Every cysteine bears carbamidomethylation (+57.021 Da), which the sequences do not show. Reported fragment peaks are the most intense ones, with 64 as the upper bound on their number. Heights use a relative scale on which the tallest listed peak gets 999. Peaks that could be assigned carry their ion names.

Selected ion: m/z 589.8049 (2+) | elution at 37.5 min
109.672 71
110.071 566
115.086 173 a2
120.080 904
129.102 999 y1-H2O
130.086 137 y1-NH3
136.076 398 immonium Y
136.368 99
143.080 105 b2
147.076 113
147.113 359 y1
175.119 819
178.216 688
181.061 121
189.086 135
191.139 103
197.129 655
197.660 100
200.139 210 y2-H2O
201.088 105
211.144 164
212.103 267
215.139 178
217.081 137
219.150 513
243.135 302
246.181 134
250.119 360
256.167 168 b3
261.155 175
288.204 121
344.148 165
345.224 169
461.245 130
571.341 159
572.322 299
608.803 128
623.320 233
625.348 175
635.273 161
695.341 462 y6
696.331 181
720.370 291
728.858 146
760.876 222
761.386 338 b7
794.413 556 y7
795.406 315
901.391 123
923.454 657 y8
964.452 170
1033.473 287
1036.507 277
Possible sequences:
#1 AAIEVYNEAAK: almost certain, 99%
Modifications: none | Chemical formula: C52H83N13O18 | Theoretical neutral mass: 1177.5979 Da | Mass error: -2.3 ppm | Intensity explained: 30% | Bond coverage: 6 of 10 | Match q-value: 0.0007 | Species: Homo sapiens | Measured neutral mass: 1177.595 Da | Residues whose order the peaks leave open: Y6-N7, E8-A10

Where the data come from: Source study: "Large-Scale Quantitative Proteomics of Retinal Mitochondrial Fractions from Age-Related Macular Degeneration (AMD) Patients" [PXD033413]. Sample source (organism): Homo sapiens. Recorded for this sample: material: retinal pigment epithelium, organelle-enriched fraction; clinical group: early AMD (Minnesota Grading System stage 2). enzyme=trypsin. Mass spectrometer used: Orbitrap Fusion Lumos.